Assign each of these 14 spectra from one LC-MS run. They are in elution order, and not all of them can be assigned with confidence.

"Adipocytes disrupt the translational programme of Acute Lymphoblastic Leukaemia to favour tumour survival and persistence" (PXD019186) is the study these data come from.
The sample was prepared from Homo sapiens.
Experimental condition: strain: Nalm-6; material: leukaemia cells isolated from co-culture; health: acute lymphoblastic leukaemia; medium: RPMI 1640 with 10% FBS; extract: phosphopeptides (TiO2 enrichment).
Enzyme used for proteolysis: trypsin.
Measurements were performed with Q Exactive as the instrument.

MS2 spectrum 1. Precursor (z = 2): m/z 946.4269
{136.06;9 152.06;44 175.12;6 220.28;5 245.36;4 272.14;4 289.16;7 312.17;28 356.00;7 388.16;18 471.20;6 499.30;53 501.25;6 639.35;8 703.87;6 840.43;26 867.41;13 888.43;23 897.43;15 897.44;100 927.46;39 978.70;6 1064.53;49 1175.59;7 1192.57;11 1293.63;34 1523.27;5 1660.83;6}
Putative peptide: AGAGMITQHSSNAS(ph)PINR [95%]
Backbone bonds with an ion: 6 of 17
Precursor neutral mass: 1890.839 Da
Matched peaks:
  175.12 y(1)
  272.14 y(2)-NH3
  289.16 y(2)
  388.16 b(5)
  499.30 y(4)
  501.25 b(6)
  639.35 y(6)-H3PO4
  703.87 y(13)-H3PO4++
  840.43 y(8)-H3PO4
  867.41 b(9)
  897.44 parent-H3PO4++
  927.46 y(9)-H3PO4
  1064.53 y(10)-H3PO4
  1192.57 y(11)-H3PO4
  1293.63 y(12)-H3PO4

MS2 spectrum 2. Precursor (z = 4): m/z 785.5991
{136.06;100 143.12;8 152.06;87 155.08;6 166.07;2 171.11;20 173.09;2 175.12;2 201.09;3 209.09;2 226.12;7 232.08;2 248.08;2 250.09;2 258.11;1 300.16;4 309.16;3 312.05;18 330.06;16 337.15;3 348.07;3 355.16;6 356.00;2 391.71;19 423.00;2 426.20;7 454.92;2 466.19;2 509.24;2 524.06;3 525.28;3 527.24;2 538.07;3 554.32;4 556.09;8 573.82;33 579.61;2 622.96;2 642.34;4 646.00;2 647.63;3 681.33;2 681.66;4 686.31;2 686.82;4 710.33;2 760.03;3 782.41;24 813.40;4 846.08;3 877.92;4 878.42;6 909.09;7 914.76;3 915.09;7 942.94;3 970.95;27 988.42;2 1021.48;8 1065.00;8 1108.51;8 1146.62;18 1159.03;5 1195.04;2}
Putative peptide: VAEPGAEATSSTGEES(ph)GSEHPPAVPMHNKR [60%]; else VAEPGAEATSSTGEESGS(ph)EHPPAVPMHNKR [40%]
The doubt is over which residue is modified.
Precursor neutral mass: 3138.367 Da
Matched peaks for the first candidate:
  143.12 a(2)
  171.11 b(2)
  175.12 y(1)
  226.12 PGA internal
  258.11 GAE internal
  300.16 b(3)
  355.16 AEPG internal
  391.71 y(6)++
  426.20 PGAEA internal
  525.28 b(6)
  527.24 PGAEAT internal
  554.32 y(4)
  573.82 y(10)++
  642.34 y(11)++
  782.41 y(6)
  813.40 y(15)-H3PO4++
  877.92 y(16)-H3PO4++
  878.42 y(16)-H3PO4++ isotope
  970.95 y(18)-H3PO4++
  1021.48 y(19)-H3PO4++
  1065.00 y(20)-H3PO4++
  1108.51 y(21)-H3PO4++
  1146.62 y(10)
  1159.03 y(22)-H3PO4++

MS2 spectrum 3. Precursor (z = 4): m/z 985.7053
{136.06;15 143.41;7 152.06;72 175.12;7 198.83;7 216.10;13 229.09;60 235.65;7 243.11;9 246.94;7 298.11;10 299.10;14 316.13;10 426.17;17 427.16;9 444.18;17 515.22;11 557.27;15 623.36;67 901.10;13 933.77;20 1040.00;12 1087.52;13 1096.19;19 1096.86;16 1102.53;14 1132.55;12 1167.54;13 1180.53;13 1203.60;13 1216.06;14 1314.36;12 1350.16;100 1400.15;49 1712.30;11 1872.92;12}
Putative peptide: NNSQIASGQNQPQAAAGSHQLSMGQPHNAAGPS(ph)PHTLR [50%]
Precursor neutral mass: 3938.792 Da
Matched peaks:
  175.12 y(1)
  216.10 ASG internal
  229.09 b(2)
  298.11 b(3)-H2O
  299.10 b(3)-NH3
  316.13 b(3)
  426.17 b(4)-H2O
  427.16 b(4)-NH3
  444.18 b(4)
  557.27 b(5)
  623.36 y(5)
  1180.53 y(22)++
  1216.06 y(23)++

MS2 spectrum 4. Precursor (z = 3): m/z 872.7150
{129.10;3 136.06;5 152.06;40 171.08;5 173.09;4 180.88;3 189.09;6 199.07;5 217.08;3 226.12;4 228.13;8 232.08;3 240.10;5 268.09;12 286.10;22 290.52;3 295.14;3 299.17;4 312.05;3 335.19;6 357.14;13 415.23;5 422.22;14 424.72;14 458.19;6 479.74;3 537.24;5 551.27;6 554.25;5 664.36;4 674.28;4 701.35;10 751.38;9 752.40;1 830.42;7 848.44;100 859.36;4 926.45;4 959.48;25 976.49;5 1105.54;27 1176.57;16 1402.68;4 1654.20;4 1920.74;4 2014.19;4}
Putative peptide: DTSATSQSVNGS(ph)PQAEQPSLESTSK [45%]; else DTS(ph)ATSQSVNGSPQAEQPSLESTSK [15%]; else DTSATSQS(ph)VNGSPQAEQPSLESTSK [15%]; else DTSATS(ph)QSVNGSPQAEQPSLESTSK [5%]
The doubt is over which residue is modified.
Precursor neutral mass: 2615.123 Da
Matched peaks for the first candidate:
  129.10 y(1)-H2O
  173.09 AT internal
  189.09 a(2)
  199.07 b(2)-H2O
  217.08 b(2)
  226.12 PQ internal
  286.10 b(3)-H2O
  335.19 y(3)
  357.14 b(4)-H2O
  422.22 y(4)
  424.72 y(8)++
  458.19 b(5)-H2O
  479.74 y(9)-H2O++
  551.27 y(5)
  554.25 PQAEQ internal
  701.35 y(13)++
  751.38 y(7)
  830.42 y(8)-H2O
  848.44 y(8)
  959.48 y(9)-NH3
  976.49 y(9)
  1105.54 y(10)
  1176.57 y(11)

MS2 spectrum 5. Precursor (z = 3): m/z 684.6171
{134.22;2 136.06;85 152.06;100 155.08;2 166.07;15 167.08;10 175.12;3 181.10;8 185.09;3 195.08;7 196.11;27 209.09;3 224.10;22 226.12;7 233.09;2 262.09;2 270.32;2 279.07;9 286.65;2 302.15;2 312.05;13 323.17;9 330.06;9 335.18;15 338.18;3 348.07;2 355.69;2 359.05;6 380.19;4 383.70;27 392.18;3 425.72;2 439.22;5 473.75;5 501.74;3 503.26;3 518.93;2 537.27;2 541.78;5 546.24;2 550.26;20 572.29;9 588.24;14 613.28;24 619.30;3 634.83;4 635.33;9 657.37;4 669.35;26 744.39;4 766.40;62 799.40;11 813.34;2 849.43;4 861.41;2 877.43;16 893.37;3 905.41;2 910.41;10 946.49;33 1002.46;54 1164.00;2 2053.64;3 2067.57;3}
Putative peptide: YS(ph)PSNGPPQPT(ph)PPPHYR [95%]; else YSPS(ph)NGPPQPT(ph)PPPHYR [5%]
The doubt is over which residue is modified.
Backbone bonds with an ion: 5 of 16
Precursor neutral mass: 2050.829 Da
Matched peaks for the first candidate:
  175.12 y(1)
  233.09 b(2)-H3PO4
  286.65 y(4)++
  323.17 PPQ internal
  335.18 y(5)++
  338.18 y(2)
  380.19 GPPQ internal
  383.70 y(6)++
  473.75 y(8)-H3PO4++
  550.26 PSNGPP internal
  572.29 y(4)
  588.24 b(6)-H3PO4
  634.83 y(11)-H3PO4++
  669.35 y(5)
  766.40 y(6)
  849.43 y(7)-H3PO4
  910.41 b(9)-H3PO4
  946.49 y(8)-H3PO4

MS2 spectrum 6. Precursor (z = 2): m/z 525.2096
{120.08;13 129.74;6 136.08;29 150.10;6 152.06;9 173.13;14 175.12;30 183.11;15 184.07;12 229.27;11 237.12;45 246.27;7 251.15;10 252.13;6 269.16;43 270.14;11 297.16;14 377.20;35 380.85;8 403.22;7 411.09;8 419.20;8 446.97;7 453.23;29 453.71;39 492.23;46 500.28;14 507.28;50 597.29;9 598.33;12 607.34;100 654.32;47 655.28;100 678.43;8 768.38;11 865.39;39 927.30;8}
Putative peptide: NS(ph)LYDMAR [99%]
Backbone bonds with an ion: 4 of 7
Precursor neutral mass: 1048.405 Da
Matched peaks:
  136.08 immonium Y
  175.12 y(1)
  184.07 b(2)-H3PO4
  297.16 b(3)-H3PO4
  377.20 y(3)
  419.20 y(7)-H3PO4++
  492.23 y(4)
  655.28 y(5)

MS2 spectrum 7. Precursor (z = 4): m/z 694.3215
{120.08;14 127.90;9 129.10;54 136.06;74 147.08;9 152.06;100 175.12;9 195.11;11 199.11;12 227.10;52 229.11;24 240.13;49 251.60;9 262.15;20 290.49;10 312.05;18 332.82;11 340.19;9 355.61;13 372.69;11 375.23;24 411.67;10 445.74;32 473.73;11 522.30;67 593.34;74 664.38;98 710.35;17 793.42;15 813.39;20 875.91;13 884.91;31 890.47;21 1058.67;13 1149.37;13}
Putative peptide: EKPELSEPS(ph)HLNGPSSDPEAAFLSR [35%]; else EKPELSEPSHLNGPS(ph)SDPEAAFLSR [25%]; else EKPELSEPSHLNGPSS(ph)DPEAAFLSR [20%]; else EKPELS(ph)EPSHLNGPSSDPEAAFLSR [10%]
The doubt is over which residue is modified.
Precursor neutral mass: 2773.257 Da
Matched peaks for the first candidate:
  120.08 immonium F
  175.12 y(1)
  199.11 PE-CO internal
  227.10 PE internal
  240.13 b(2)-H2O
  262.15 y(2)
  340.19 PEL internal
  375.23 y(3)
  445.74 y(8)++
  522.30 y(4)
  593.34 y(5)
  664.38 y(6)
  793.42 y(7)
  813.39 b(7)
  890.47 y(8)

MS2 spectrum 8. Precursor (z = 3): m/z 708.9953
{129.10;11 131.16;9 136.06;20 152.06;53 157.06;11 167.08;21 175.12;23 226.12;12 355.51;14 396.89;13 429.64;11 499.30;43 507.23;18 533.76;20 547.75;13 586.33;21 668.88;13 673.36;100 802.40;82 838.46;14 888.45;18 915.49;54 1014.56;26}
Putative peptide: SS(ph)PPLRT(ph)PDVLESSGPAVR [75%]; else S(ph)SPPLRT(ph)PDVLESSGPAVR [20%]
The doubt is over which residue is modified.
Precursor neutral mass: 2123.964 Da
Matched peaks for the first candidate:
  157.06 b(2)-H3PO4
  175.12 y(1)
  226.12 GPA internal
  499.30 y(5)
  507.23 b(9)-H3PO4++
  586.33 y(6)
  673.36 y(7)
  802.40 y(8)
  838.46 y(16)-H3PO4++
  915.49 y(9)
  1014.56 y(10)

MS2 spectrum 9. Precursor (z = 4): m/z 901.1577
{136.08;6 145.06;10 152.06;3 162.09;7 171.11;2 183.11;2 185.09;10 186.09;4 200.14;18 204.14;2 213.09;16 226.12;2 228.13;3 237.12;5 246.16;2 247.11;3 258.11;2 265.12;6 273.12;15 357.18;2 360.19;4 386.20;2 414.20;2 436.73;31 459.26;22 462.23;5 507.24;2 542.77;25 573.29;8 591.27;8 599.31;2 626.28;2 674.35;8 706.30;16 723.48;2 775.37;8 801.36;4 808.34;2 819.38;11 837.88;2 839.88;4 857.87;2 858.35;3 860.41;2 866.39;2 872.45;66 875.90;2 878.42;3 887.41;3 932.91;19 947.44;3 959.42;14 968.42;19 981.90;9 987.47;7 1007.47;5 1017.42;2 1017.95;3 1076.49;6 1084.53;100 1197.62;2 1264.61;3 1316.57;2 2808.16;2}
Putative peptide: YTLENKEEGSLS(ph)DTEADAVSGQLPDPTTNPSAGK [60%]; else YTLENKEEGSLSDT(ph)EADAVSGQLPDPTTNPSAGK [25%]; else YTLENKEEGS(ph)LSDTEADAVSGQLPDPTTNPSAGK [10%]
The doubt is over which residue is modified.
Precursor neutral mass: 3600.602 Da
Matched peaks for the first candidate:
  136.08 immonium Y
  145.06 GS internal
  171.11 AV internal
  185.09 PS internal
  204.14 y(2)
  213.09 PD internal
  237.12 a(2)
  247.11 b(2)-H2O
  258.11 ADA internal
  265.12 b(2)
  273.12 SGQ internal
  357.18 LEN internal
  360.19 b(3)-H2O
  386.20 SGQL internal
  414.20 PTTN internal
  436.73 y(9)++
  459.26 y(5)
  507.24 b(4)
  542.77 y(11)++
  573.29 y(6)
  599.31 y(12)++
  626.28 PDPTTN internal
  674.35 y(7)
  839.88 b(15)-H3PO4++
  860.41 b(7)-H2O
  872.45 y(9)
  878.42 b(7)
  932.91 b(17)-H3PO4++
  968.42 b(18)-H3PO4++
  981.90 b(17)++
  987.47 y(10)
  1007.47 b(8)
  1017.42 b(18)++
  1017.95 b(19)-H3PO4++
  1084.53 y(11)
  1197.62 y(12)
  1264.61 b(11)

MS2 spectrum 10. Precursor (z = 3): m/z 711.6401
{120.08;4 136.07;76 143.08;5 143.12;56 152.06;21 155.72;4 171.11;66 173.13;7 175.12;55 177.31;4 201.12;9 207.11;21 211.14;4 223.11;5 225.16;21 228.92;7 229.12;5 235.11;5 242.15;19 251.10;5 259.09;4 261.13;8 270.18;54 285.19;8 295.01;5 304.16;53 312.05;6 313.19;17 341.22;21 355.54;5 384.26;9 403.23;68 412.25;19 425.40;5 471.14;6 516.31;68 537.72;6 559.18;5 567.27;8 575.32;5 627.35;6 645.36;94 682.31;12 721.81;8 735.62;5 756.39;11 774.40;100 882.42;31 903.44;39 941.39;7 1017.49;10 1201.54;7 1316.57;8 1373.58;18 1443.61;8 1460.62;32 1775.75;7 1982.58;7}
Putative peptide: GLVAAYSGDS(ph)DNEEELVER [95%]
Backbone bonds with an ion: 13 of 18
Precursor neutral mass: 2131.898 Da
Matched peaks:
  136.07 immonium Y
  143.12 a(2)
  171.11 b(2)
  175.12 y(1)
  201.12 VE-CO internal
  207.11 AY-CO internal
  229.12 VE internal
  235.11 AY internal
  242.15 VAA internal
  270.18 b(3)
  304.16 y(2)
  341.22 b(4)
  384.26 a(5)
  403.23 y(3)
  412.25 b(5)
  516.31 y(4)
  575.32 b(6)
  627.35 y(5)-H2O
  645.36 y(5)
  756.39 y(6)-H2O
  774.40 y(6)
  903.44 y(7)
  1017.49 y(8)
  1201.54 y(10)-H3PO4
  1316.57 y(11)-H3PO4
  1373.58 y(12)-H3PO4
  1460.62 y(13)-H3PO4

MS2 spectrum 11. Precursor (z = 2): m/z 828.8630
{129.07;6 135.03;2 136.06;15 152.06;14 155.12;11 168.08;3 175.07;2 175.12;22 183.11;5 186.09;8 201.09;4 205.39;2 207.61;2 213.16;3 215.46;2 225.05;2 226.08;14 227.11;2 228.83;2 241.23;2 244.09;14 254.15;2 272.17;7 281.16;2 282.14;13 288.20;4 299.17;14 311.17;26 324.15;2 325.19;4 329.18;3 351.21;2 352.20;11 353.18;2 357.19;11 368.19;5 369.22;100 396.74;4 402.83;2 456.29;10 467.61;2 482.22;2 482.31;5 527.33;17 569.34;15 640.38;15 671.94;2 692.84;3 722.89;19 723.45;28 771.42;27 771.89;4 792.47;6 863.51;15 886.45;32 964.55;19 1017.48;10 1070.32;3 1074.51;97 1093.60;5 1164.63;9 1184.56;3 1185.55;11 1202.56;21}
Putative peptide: SSS(ph)LQGMDMASLPPR [95%]
Backbone bonds with an ion: 12 of 14
Precursor neutral mass: 1655.711 Da
Matched peaks:
  175.07 b(2)
  175.12 y(1)
  186.09 QG internal
  244.09 b(3)-H3PO4
  272.17 y(2)
  299.17 LQG internal
  351.21 y(3)-H2O
  352.20 y(3)-NH3
  369.22 y(3)
  482.31 y(4)
  569.34 y(5)
  640.38 y(6)
  692.84 y(13)-H3PO4++
  771.42 y(7)
  886.45 y(8)
  1017.48 y(9)
  1074.51 y(10)
  1184.56 y(11)-H2O
  1202.56 y(11)

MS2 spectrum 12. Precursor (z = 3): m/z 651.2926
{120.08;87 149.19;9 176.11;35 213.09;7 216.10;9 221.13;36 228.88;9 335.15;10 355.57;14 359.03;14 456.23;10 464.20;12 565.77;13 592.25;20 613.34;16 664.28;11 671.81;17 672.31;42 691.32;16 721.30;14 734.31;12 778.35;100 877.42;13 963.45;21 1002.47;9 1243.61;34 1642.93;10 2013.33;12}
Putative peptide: FTSGAFLS(ph)PSVSVQEC(cam)R [85%]; else FTSGAFLSPS(ph)VSVQEC(cam)R [10%]
The doubt is over which residue is modified.
Backbone bonds with an ion: 6 of 16
Precursor neutral mass: 1950.856 Da
Matched peaks for the first candidate:
  120.08 immonium F
  216.10 SGA internal
  221.13 a(2)
  335.15 y(2)
  464.20 y(3)
  565.77 y(10)-H3PO4++
  592.25 y(4)
  691.32 y(5)
  778.35 y(6)
  877.42 y(7)
  1243.61 y(11)-H3PO4

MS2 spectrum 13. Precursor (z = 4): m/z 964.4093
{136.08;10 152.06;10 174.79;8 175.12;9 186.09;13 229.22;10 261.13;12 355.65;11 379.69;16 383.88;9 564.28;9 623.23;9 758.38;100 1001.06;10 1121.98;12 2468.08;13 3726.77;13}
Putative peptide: no reliable match
Precursor neutral mass: 3853.608 Da

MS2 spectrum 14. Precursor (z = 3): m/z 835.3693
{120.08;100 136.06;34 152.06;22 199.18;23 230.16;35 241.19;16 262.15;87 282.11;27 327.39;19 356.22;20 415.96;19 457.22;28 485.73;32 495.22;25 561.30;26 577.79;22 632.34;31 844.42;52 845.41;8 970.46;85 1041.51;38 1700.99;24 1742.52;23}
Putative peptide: ILEYNNENDFLAGS(ph)PDAAIDSR [90%]
Backbone bonds with an ion: 5 of 21
Precursor neutral mass: 2503.086 Da
Matched peaks:
  120.08 immonium F
  199.18 a(2)
  262.15 y(2)
  356.22 b(3)
  457.22 y(9)-H3PO4++
  485.73 y(10)-H3PO4++
  561.30 y(5)
  632.34 y(6)
  844.42 y(8)
  970.46 y(10)-H3PO4
  1041.51 y(11)-H3PO4